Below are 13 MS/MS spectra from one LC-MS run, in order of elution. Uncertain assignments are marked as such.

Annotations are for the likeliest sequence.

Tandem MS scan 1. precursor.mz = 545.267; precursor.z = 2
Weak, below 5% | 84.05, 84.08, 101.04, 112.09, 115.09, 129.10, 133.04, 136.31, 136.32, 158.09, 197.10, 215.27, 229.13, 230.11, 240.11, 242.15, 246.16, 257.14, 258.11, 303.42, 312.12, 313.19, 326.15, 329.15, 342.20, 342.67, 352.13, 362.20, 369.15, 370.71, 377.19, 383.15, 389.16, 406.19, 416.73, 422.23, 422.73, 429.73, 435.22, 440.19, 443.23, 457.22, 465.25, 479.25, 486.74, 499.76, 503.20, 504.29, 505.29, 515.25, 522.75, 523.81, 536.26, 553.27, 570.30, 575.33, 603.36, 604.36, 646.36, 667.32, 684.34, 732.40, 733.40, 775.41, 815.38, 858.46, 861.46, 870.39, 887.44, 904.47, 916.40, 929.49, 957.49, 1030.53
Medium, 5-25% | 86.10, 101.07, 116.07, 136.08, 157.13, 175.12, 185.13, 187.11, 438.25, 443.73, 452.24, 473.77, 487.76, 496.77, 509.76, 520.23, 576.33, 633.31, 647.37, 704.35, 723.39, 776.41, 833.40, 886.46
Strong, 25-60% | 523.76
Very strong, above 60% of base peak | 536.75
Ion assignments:
ion	m/z
imm(E-H2O)	84.05
imm(L/I)	86.10
b1	101.04
imm(R-NH3)	112.09
imm(C(cam))	133.04
y1-NH3	158.09
y1	175.12
y2-NH3	229.13
b2-NH3	240.11
y2	246.16
b2	257.14
b6^2	342.67
b3-NH3	369.15
y3-NH3	389.16
y3	406.19
b4-NH3	440.19
b4	457.22
y8-NH3^2	486.74
y4-NH3	503.20
y4	520.23
precursor-H2O^2	536.26
precursor-NH3^2	536.75
b5-NH3	553.27
b5	570.30
y5	633.31
b6-NH3	667.32
b6	684.34
y6	704.35
y7-H2O	815.38
y7	833.40
ID: [Carbamyl]-GREALNC[Carbamidomethyl]AR (prob. 0.90)
Modifications: carbamylation on the N-terminus and carbamidomethylation on C7 | Explained intensity: 40% | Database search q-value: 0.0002 | Order not fixed by the main ion series: none

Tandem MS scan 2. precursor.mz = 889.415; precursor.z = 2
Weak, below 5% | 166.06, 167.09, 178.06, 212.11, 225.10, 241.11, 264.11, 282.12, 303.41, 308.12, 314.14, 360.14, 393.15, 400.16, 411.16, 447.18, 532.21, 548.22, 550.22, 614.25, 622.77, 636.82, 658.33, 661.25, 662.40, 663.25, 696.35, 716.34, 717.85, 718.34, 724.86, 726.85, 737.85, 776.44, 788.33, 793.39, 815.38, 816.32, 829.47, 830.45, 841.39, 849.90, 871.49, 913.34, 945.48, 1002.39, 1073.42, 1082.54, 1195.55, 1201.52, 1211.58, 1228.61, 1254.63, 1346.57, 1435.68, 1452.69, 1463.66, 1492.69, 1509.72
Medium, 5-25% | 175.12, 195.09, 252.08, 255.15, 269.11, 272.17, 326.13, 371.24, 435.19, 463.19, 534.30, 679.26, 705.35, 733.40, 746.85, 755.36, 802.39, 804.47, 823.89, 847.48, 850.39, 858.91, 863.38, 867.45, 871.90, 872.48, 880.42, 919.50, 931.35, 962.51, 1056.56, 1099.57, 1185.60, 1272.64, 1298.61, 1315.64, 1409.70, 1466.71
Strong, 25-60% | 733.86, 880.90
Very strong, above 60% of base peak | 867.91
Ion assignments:
ion	m/z
int(HG-CO)	167.09
y1	175.12
int(HG)	195.09
int(HS)	225.10
a2	241.11
y2-NH3	255.15
int(GHS-H2O)	264.11
b2	269.11
y2	272.17
int(GHS)	282.12
b3-H2O	308.12
b3	326.13
y3	371.24
int(GHSE)	411.16
a4	435.19
b4	463.19
b5-H2O	532.21
y4	534.30
b5	550.22
b11-NH3^2	614.25
b11^2	622.77
y11^2	658.33
b6-H2O	661.25
b6	679.26
y12-H2O^2	717.85
y12-NH3^2	718.34
y12^2	726.85
y13-NH3^2	746.85
y13^2	755.36
y6	776.44
a7	788.33
y14-NH3^2	815.38
b7	816.32
y14^2	823.89
y7-NH3	830.45
y7	847.48
precursor-NH3^2	880.90
b8-H2O	913.34
b8	931.35
y8-NH3	945.48
y8	962.51
b9	1002.39
b10	1073.42
y9-NH3	1082.54
y9	1099.57
y10-NH3	1211.58
y10	1228.61
y11-NH3	1298.61
y11	1315.64
y12-NH3	1435.68
y12	1452.69
y13-NH3	1492.69
y13	1509.72
ID: MHGHSEHDAAK[Carbamyl]YVPR (prob. 0.90)
Modifications: carbamylation on K11 | Explained intensity: 44% | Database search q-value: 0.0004 | Order not fixed by the main ion series: none

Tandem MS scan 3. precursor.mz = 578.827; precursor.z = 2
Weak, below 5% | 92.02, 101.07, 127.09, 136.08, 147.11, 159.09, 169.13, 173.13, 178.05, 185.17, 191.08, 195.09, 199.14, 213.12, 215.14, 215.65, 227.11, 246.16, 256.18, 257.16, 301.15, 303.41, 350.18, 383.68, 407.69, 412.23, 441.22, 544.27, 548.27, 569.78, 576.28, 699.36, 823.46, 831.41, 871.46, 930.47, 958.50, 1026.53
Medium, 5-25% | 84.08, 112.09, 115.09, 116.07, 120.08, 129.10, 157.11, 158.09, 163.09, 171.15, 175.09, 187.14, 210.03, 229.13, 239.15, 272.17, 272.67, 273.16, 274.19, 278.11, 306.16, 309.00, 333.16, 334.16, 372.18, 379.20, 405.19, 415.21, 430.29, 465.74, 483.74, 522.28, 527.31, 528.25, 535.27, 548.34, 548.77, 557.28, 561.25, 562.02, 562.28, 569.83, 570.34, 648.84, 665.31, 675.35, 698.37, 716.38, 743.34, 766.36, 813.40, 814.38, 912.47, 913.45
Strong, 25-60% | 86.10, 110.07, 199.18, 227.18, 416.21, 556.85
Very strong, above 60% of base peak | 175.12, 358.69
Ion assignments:
ion	m/z
imm(L/I)	86.10
imm(R-NH3)	112.09
y1-H2O	157.11
y1-NH3	158.09
y1	175.12
a2	199.18
b2	227.18
y2-H2O	256.18
y2-NH3	257.16
y2	274.19
y6-NH3^2	350.18
y6^2	358.69
y7-NH3^2	407.69
y7^2	416.21
y3	430.29
y8^2	465.74
y9^2	522.28
y4-NH3	527.31
y6-NH3	699.36
y6	716.38
y7-H2O	813.40
y7-NH3	814.38
y7	831.41
y8-H2O	912.47
y8-NH3	913.45
y8	930.47
y9-NH3	1026.53
ID: ILVDGN[Deamidated]NRVR (prob. 0.90)
Modifications: deamidation on N6 | Explained intensity: 47% | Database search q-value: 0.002 | Order not fixed by the main ion series: G5-N7

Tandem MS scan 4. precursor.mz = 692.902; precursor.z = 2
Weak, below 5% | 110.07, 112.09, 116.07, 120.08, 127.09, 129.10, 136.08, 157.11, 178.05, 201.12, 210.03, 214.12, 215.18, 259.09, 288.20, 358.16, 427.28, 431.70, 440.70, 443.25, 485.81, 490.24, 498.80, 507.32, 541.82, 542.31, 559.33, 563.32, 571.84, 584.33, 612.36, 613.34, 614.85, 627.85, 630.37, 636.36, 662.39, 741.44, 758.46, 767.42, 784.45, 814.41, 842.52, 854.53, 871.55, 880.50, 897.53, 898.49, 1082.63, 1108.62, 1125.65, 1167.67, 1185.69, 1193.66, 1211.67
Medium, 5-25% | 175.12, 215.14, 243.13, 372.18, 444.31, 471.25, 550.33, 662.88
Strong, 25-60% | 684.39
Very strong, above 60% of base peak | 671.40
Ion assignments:
ion	m/z
imm(R-NH3)	112.09
y1-H2O	157.11
y1	175.12
a2	215.14
b2	243.13
int(EE)	259.09
int(EEV)	358.16
b3	372.18
y3-NH3	427.28
a4	443.25
y3	444.31
b4	471.25
y8-NH3^2	498.80
y8^2	507.32
y4-NH3	542.31
y4	559.33
y9-NH3^2	563.32
y9^2	571.84
b5	584.33
y5-H2O	612.36
y5-NH3	613.34
y10-NH3^2	627.85
y5	630.37
y10^2	636.36
precursor-NH3^2	684.39
y6-NH3	784.45
y7-NH3	897.53
y9-NH3	1125.65
b10-NH3	1193.66
ID: IEEVLK[Carbamyl]ADLRR (prob. 0.85); alternatively something else (prob. 0.15)
Modifications: carbamylation on K6 | Explained intensity: 46% | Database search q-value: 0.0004 | Order not fixed by the main ion series: L9-R10

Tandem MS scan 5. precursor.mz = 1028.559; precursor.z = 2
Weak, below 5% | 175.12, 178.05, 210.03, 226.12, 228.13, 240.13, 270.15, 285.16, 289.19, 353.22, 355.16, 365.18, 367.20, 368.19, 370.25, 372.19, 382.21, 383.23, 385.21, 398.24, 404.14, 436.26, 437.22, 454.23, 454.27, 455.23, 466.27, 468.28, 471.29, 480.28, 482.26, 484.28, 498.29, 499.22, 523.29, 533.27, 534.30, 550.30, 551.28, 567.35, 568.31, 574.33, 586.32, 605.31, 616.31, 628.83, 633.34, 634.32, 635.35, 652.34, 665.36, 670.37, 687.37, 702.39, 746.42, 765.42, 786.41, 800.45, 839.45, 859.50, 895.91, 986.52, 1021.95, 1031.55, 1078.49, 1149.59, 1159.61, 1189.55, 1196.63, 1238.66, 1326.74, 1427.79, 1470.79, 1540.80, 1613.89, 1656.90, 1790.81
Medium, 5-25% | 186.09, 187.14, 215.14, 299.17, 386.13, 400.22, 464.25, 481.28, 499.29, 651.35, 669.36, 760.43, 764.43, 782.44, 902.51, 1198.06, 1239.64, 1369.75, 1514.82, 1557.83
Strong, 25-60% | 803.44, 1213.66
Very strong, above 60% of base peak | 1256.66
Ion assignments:
ion	m/z
y1	175.12
int(GQ)	186.09
a2	187.14
b2	215.14
int(PQ)	226.12
int(QV)	228.13
int(PAT)	270.15
int(GQV)	285.16
int(IGQ)	299.17
int(PQE)	355.16
int(GQVS)	372.19
b4-H2O	382.21
int(IGQV)	398.24
b4	400.22
int(PQEV)	454.23
a5	471.29
b5-H2O	481.28
b5-NH3	482.26
b5	499.29
y4	534.30
int(PQEVP)	551.28
b6-H2O	568.31
b6	586.32
y11^2	628.83
y5	635.35
b7-H2O	669.36
b7	687.37
b8-H2O	782.44
y7-NH3	786.41
b8	800.45
y7	803.44
y8	902.51
y9	1031.55
y10	1159.61
y11-H2O	1238.66
y11-NH3	1239.64
y11	1256.66
y12	1369.75
y13	1470.79
y14-NH3	1540.80
y14	1557.83
y15	1656.90
ID: TIGQVSTIPQEVPATSK[Carbamyl]TR (prob. 0.90)
Modifications: carbamylation on K17 | Explained intensity: 60% | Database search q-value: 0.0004 | Order not fixed by the main ion series: T1-I2, G3-Q4, P13-A14, S16-T18

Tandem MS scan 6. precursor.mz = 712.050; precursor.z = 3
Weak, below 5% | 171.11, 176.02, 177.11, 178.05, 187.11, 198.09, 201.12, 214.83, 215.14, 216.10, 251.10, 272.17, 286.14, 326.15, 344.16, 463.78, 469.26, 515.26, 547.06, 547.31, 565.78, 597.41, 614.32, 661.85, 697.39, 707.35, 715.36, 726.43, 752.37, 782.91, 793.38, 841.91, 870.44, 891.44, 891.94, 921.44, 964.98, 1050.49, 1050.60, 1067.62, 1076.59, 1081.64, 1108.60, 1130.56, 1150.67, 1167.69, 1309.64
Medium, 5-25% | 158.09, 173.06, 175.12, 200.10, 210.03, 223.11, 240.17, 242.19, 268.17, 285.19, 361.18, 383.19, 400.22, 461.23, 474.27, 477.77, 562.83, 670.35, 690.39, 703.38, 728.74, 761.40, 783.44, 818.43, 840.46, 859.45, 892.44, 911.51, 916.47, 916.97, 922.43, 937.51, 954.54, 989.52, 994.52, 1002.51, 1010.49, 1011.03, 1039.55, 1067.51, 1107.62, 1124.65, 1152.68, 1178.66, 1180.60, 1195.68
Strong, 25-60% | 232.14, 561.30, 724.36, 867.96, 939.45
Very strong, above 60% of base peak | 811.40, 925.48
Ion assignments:
ion	m/z
y1-NH3	158.09
int(VA)	171.11
y1	175.12
int(QS-H2O)	198.09
int(AQ)	200.10
int(SL)	201.12
int(QS)	216.10
int(SY-CO)	223.11
y2	232.14
int(SY)	251.10
b2-NH3	268.17
b2	285.19
int(DVA)	286.14
y3-NH3	344.16
y3	361.18
b3-NH3	383.19
b3	400.22
y8-H2O^2	461.23
b8-NH3^2	469.26
y4	474.27
b8^2	477.77
y5	561.30
b10^2	562.83
y6	724.36
b6	726.43
y14^2	782.91
y7-H2O	793.38
y7	811.40
y15^2	818.43
y16-NH3^2	859.45
y16^2	867.96
y17-H2O^2	916.47
y17-NH3^2	916.97
y8-H2O	921.44
y8-NH3	922.43
y17^2	925.48
b8-NH3	937.51
y8	939.45
b8	954.54
y18-NH3^2	1002.51
y9	1010.49
y18^2	1011.03
y10-NH3	1050.49
b9-NH3	1050.60
y10	1067.51
b9	1067.62
b10-NH3	1107.62
b10	1124.65
a11	1167.69
b11-NH3	1178.66
y11	1180.60
b11	1195.68
y12	1309.64
ID: LK[Carbamyl]DVARVELGAQSYSLEGR (prob. 0.90)
Modifications: carbamylation on K2 | Explained intensity: 76% | Order not fixed by the main ion series: none

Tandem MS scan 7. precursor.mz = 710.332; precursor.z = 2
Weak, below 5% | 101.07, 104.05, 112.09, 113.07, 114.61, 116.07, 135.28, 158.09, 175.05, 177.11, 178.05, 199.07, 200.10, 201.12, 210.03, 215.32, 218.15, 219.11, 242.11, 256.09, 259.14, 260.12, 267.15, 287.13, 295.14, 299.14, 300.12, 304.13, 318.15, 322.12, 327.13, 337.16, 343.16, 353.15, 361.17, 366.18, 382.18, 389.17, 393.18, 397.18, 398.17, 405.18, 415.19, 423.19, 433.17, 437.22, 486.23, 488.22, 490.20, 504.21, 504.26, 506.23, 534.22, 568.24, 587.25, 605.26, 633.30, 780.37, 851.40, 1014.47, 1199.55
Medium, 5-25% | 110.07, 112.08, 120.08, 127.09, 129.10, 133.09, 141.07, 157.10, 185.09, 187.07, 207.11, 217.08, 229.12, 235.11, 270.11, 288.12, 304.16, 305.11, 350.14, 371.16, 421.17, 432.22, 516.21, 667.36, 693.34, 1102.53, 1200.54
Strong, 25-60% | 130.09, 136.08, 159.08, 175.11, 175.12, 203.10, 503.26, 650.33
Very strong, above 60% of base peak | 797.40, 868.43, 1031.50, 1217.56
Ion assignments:
ion	m/z
imm(Q)	101.07
imm(R-NH3)	112.09
imm(F)	120.08
imm(Y)	136.08
y1-NH3	158.09
int(N[Deamidated]A-CO)	159.08
a2	175.11
y1	175.12
b2-H2O	185.09
int(N[Deamidated]A)	187.07
int(TN[Deamidated]-H2O)	199.07
int(AQ)	200.10
b2	203.10
int(AY-CO)	207.11
int(TN[Deamidated])	217.08
int(AF)	219.11
int(AY)	235.11
int(FF-CO)	267.15
int(TN[Deamidated]A-H2O)	270.11
y2-NH3	287.13
int(TN[Deamidated]A)	288.12
int(FF)	295.14
b3-H2O	300.12
y2	304.16
int(N[Deamidated]AY)	350.14
a4	361.17
int(AFF)	366.18
b4-H2O	371.16
int(YAF)	382.18
b4	389.17
y3-NH3	415.19
int(N[Deamidated]AYA)	421.17
y3	432.22
int(AFFA)	437.22
y4-NH3	486.23
y4	503.26
b5-H2O	534.22
b6-H2O	605.26
y5-NH3	633.30
y5	650.33
y6-NH3	780.37
y6	797.40
y7-NH3	851.40
y7	868.43
y8-NH3	1014.47
y8	1031.50
y9	1102.53
y10-H2O	1199.55
y10-NH3	1200.54
y10	1217.56
ID: TTN[Deamidated]AYAFFAQER (prob. 0.99)
Modifications: deamidation on N3 | Explained intensity: 75% | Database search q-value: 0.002 | Order not fixed by the main ion series: none

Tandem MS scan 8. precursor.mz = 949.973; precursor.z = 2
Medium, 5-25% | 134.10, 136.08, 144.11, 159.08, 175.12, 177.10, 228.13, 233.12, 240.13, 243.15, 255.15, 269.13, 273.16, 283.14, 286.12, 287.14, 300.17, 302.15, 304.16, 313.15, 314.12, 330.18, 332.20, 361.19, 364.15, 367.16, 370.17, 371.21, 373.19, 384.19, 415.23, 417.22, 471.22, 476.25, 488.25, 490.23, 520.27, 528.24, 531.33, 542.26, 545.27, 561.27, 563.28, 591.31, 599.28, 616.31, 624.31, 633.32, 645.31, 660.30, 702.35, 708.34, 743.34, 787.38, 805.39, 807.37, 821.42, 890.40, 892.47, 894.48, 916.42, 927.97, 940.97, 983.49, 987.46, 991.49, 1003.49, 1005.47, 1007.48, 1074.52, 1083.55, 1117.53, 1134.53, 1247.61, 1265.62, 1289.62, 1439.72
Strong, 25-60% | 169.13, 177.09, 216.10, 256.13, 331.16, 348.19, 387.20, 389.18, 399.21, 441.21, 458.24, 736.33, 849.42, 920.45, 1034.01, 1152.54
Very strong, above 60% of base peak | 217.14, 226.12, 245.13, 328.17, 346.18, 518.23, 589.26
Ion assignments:
ion	m/z
imm(Y)	136.08
y2-H2O	159.08
y2	177.09
a2	217.14
b2	245.13
int(ASQ-H2O)	269.13
int(ASQ)	287.14
b3-H2O	328.17
y3-H2O	330.18
y3-NH3	331.16
int(AFL)	332.20
b3	346.18
y3	348.19
int(YEA)	364.15
int(SQK[Carbamyl])	387.20
int(PQY)	389.18
b4-H2O	399.21
b4	417.22
y4-H2O	458.24
y4	476.25
int(SQK[Carbamyl]T)	488.25
int(PQYE)	518.23
y5-H2O	545.27
y5	563.28
int(PQYEA)	589.26
y6-H2O	616.31
int(PQYEAF)	736.33
b7-H2O	787.38
b7	805.39
b8-H2O	916.42
precursor-H2O^2	940.97
b9-H2O	987.46
b9	1005.47
b10-H2O	1134.53
b10	1152.54
b11-H2O	1247.61
b11	1265.62
ID: LMTAPQYEAFLASQK[Carbamyl]TG (prob. 0.90)
Modifications: carbamylation on K15 | Explained intensity: 50% | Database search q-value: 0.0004 | Order not fixed by the main ion series: L1-M2, P5-Y7, E8-A9, T16-G17

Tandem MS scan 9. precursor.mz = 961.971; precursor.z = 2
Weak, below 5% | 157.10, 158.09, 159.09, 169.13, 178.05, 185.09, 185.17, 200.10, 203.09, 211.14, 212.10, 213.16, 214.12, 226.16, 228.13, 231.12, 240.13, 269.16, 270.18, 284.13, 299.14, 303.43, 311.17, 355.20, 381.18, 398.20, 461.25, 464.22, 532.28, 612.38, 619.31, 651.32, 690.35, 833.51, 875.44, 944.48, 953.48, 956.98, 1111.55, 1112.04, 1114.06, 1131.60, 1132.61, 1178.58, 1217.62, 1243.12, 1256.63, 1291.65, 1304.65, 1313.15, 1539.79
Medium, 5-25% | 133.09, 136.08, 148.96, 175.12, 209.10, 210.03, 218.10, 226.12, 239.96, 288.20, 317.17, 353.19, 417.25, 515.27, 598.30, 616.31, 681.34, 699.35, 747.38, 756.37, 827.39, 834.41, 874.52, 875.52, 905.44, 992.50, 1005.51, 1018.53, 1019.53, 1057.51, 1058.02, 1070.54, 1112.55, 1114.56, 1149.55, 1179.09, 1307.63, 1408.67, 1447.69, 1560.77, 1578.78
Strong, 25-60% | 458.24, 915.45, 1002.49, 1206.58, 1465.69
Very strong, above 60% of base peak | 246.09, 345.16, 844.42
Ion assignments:
ion	m/z
y1-NH3	158.09
y1	175.12
int(VI-CO)	185.17
int(VI)	213.16
a2	218.10
int(PQ)	226.12
int(MV)	231.12
b2	246.09
int(VIG)	270.18
y2	288.20
a3	317.17
b3	345.16
y3	417.25
b4	458.24
b5	515.27
b6-H2O	598.30
b6	616.31
y5	619.31
b7-H2O	699.35
b8-H2O	756.37
y7-NH3	827.39
y7	844.42
y8	915.45
y9	1002.49
y10	1149.55
y11	1206.58
y12	1307.63
y13	1408.67
y14-H2O	1447.69
y14	1465.69
y15-H2O	1560.77
y15	1578.78
ID: [Carbamyl]-AMVIGTTGFSAPQSDELR (prob. 0.90)
Modifications: carbamylation on the N-terminus | Explained intensity: 67% | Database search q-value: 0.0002 | Order not fixed by the main ion series: A1-M2, P12-Q13, S14-D15

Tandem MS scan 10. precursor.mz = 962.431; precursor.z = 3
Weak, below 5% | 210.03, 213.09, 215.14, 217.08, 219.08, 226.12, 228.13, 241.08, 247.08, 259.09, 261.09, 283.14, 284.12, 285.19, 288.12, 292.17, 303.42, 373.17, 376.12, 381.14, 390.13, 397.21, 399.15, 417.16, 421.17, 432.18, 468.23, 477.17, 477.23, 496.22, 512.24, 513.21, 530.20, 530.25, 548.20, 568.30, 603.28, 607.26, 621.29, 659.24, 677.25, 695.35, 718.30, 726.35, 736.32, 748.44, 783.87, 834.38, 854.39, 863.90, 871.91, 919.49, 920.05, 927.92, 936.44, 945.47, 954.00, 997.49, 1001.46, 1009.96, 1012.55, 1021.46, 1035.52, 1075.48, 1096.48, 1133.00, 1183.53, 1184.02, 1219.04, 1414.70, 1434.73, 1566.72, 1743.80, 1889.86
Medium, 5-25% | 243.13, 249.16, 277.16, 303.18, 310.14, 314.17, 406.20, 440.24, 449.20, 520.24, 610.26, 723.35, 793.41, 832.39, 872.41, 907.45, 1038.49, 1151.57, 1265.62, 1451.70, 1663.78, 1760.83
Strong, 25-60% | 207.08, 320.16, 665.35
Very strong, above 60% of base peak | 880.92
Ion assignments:
ion	m/z
b1	207.08
int(PD)	213.09
int(LE-CO)	215.14
int(TD)	217.08
int(DM-CO)	219.08
int(QP)	226.12
int(NI)	228.13
int(EE-H2O)	241.08
int(LE)	243.13
int(DM)	247.08
int(EE)	259.09
int(ME)	261.09
int(ATD)	288.12
a2	292.17
y2	303.18
int(PPD)	310.14
int(LEA)	314.17
b2	320.16
int(DME)	376.12
int(MEE)	390.13
y6^2	397.21
int(EATD)	417.16
y3	440.24
b3	449.20
int(TDME)	477.17
int(PPDW)	496.22
int(PDWN)	513.21
b4	520.24
y4	568.30
b5-H2O	603.28
int(PPDWN)	610.26
b5	621.29
y5	665.35
b6-H2O	718.30
int(PPDWNI)	723.35
y11^2	726.35
b6	736.32
y12^2	783.87
y6	793.41
y13^2	832.39
y14-H2O^2	871.91
y14-NH3^2	872.41
y14^2	880.92
y7	907.45
y15-H2O^2	936.44
y16-NH3^2	1001.46
y16^2	1009.96
y8-NH3	1021.46
y8	1038.49
y17^2	1075.48
y18^2	1133.00
y9	1151.57
y19^2	1183.53
y19^2 iso1	1184.02
y20^2	1219.04
y10	1265.62
y11	1451.70
y12	1566.72
y13	1663.78
y14-NH3	1743.80
y14	1760.83
y15	1889.86
ID: [Carbamyl]-YLEATDMEEPPDWNIMNQPQHQR (prob. 0.90)
Modifications: carbamylation on the N-terminus | Explained intensity: 83% | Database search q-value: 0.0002 | Order not fixed by the main ion series: Q22-R23

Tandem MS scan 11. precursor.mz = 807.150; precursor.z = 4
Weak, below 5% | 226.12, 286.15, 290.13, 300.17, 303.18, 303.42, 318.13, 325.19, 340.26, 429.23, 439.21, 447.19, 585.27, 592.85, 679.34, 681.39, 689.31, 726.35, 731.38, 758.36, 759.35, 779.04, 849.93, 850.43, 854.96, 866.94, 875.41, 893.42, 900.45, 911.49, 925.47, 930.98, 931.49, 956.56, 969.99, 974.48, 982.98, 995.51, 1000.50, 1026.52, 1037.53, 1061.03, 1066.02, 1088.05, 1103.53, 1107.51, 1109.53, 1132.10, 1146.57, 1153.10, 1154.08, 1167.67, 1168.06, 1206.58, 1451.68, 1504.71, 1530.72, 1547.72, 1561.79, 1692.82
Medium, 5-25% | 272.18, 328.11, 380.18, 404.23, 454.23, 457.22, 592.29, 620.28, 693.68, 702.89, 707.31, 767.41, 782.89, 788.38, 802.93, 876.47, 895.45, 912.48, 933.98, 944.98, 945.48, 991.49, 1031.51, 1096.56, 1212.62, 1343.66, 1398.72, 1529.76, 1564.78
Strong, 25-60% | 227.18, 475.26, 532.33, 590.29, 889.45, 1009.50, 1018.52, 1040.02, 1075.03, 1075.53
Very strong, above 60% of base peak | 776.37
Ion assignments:
ion	m/z
int(PAG)	226.12
int(WI-CO)	272.18
y2-NH3	286.15
int(MW-CO)	290.13
int(WI)	300.17
y2	303.18
int(MW)	318.13
int(PAGV)	325.19
y6-NH3^2	380.18
y3	404.23
a4	429.23
b4-H2O	439.21
int(PAGVE)	454.23
b4	457.22
y4	475.26
int(PAGVEM)	585.27
y5	590.29
a5	592.29
b5	620.28
b6-H2O	689.31
b6	707.31
b13^2	726.35
y6-H2O	758.36
y6-NH3	759.35
y6	776.37
b21^3	779.04
b14^2	782.89
b7-H2O	788.38
b16^2	866.94
b8-H2O	875.41
y7	889.45
b8	893.42
b17^2	895.45
b18^2	944.98
b18^2 iso1	945.48
b26^3	974.48
b19-H2O^2	1000.50
b19^2	1009.50
b20-H2O^2	1066.02
b20^2	1075.03
y8	1075.53
b10	1107.51
b21^2	1168.06
y9	1206.58
b13	1451.68
b14	1564.78
ID: AFTHYSVSVDSTRIPAGVEMWIWDATQR selected as M+2 (prob. 0.99)
Modifications: none | Explained intensity: 58% | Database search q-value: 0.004 | Order not fixed by the main ion series: A1-H4, V7-S8, V9-D10, S11-R13, P15-A16, Q27-R28

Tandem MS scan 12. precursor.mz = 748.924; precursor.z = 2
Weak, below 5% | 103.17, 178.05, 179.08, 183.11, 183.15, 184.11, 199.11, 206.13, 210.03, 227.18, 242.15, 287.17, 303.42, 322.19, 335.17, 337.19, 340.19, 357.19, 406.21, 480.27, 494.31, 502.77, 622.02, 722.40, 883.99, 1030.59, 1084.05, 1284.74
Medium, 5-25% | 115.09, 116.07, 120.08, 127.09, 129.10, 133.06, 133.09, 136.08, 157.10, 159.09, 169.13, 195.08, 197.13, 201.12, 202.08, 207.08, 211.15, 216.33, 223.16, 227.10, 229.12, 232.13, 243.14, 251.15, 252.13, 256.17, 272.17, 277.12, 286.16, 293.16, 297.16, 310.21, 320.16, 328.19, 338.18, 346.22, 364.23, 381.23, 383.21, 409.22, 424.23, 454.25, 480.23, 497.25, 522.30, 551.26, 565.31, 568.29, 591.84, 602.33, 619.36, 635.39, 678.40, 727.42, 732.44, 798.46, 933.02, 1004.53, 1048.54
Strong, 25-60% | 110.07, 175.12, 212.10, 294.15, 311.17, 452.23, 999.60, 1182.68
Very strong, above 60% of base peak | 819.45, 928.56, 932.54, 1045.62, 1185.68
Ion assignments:
ion	m/z
imm(H)	110.07
imm(F)	120.08
imm(W)	159.09
y1	175.12
b2	202.08
a3	287.17
b3-H2O	297.16
y2	322.19
int(SLH)	338.18
int(LHL)	364.23
a4	424.23
b4	452.23
b5	565.31
y9^2	591.84
b6	678.40
y5	722.40
y6	819.45
y7	932.54
y8	1045.62
y9	1182.68
ID: [Carbamyl]-ASLHLLPTLWFR (prob. 0.75); alternatively something else (prob. 0.25)

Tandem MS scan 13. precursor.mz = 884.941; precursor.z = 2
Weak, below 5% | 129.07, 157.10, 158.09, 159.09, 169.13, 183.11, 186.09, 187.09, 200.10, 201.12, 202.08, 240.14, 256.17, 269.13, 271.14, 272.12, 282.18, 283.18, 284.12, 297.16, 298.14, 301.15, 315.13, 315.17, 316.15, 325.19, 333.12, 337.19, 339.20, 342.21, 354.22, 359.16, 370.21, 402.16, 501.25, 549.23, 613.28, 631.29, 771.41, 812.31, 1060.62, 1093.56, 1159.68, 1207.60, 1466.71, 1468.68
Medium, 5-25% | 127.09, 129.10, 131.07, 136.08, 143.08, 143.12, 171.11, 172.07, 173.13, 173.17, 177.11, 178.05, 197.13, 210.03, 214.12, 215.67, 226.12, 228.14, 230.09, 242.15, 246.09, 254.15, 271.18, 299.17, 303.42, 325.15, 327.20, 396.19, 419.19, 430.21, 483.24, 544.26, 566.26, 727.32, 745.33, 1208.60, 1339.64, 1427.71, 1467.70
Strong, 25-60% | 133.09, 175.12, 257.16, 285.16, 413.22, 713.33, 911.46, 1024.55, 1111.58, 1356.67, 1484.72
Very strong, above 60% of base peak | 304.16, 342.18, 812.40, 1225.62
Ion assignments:
ion	m/z
int(GA)	129.07
int(GL-CO)	143.12
y1-NH3	158.09
int(GL)	171.11
b2	172.07
int(SL-CO)	173.13
y1	175.12
int(SL-H2O)	183.11
int(SL)	201.12
int(NS)	202.08
int(GLG)	228.14
int(LGA)	242.15
int(MN)	246.09
a3	257.16
b3	285.16
int(NSL-H2O)	297.16
int(GLGA)	299.17
y2	304.16
int(NSL)	315.17
int(MNS)	333.12
b4	342.18
y3-NH3	402.16
b5	413.22
y3	419.19
b6	544.26
y4-NH3	549.23
y4	566.26
y5	713.33
b8-H2O	727.32
b8	745.33
y6	812.40
y7	911.46
y8	1024.55
y9-H2O	1093.56
y9	1111.58
y10-H2O	1207.60
y10-NH3	1208.60
y10	1225.62
y11-NH3	1339.64
y11	1356.67
y12	1427.71
y13-H2O	1466.71
y13-NH3	1467.70
y13	1484.72
ID: [Carbamyl]-AGLGAMNSLVVFFDER (prob. 0.90)
Modifications: carbamylation on the N-terminus | Explained intensity: 73% | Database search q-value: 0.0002 | Order not fixed by the main ion series: A1-G2

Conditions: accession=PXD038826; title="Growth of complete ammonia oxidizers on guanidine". The sample comes from Candidatus Nitrospira inopinata. The protease used was trypsin. Acquisition: HCD on Q Exactive HF.